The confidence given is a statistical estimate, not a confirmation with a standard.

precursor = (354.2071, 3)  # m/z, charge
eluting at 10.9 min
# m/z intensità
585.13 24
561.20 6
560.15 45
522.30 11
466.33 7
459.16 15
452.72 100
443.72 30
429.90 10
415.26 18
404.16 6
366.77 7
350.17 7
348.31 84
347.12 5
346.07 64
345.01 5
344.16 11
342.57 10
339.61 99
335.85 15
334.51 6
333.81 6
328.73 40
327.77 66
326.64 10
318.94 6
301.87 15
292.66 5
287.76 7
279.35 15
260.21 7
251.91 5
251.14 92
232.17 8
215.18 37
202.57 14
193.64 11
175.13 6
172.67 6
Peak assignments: 175.13 is y1 | 193.64 is b1++ | 232.17 is y2 | 251.14 is b2++ | 301.87 is b3++ | 346.07 is y3 | 348.31 is p-H2O+++ | 415.26 is b5++ | 443.72 is b6++ | 459.16 is y4 | 560.15 is y5 | 561.20 is y5 iso1
Call: (+229.16)-RDTINGR, secure
Formula: C40[13C]4H78N15[15N]O14
Explained intensity: 42%
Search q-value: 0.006
Species: Mus musculus
Measured neutral mass: 1059.599 Da
Order taken from the database: none

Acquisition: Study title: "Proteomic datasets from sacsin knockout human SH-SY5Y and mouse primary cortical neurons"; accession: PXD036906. Organism(s): Mus musculus. Protease: trypsin. Fragmentation was carried out by CID. The fragment scans are low resolution (about ±0.5 m/z).